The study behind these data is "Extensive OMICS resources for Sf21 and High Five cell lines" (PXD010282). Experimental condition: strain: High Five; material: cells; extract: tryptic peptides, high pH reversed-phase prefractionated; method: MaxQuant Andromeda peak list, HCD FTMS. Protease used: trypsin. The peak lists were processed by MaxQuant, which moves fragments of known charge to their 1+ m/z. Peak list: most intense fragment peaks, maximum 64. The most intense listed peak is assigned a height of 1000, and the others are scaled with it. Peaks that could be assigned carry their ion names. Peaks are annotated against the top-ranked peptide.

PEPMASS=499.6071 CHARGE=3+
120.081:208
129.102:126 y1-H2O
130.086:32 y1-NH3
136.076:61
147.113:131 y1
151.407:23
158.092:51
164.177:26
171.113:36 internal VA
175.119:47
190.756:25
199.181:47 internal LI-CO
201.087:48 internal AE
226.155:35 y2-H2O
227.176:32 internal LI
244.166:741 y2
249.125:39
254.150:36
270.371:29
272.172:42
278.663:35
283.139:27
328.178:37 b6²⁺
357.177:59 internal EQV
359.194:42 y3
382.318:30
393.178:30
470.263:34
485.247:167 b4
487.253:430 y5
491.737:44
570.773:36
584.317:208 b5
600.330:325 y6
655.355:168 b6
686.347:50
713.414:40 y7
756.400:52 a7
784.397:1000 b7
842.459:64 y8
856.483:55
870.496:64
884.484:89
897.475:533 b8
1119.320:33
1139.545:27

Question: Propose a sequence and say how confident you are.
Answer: AREQVAELIGADPK
Assignment confidence: 0.99
Other possibilities: none close

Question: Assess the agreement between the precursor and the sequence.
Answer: Error 0.0 ppm vs. calculated m/z 499.6071.

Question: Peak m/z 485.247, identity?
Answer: m/z 485.247 is assigned as b4, that is, the first 4 residues (AREQ), charge 1+.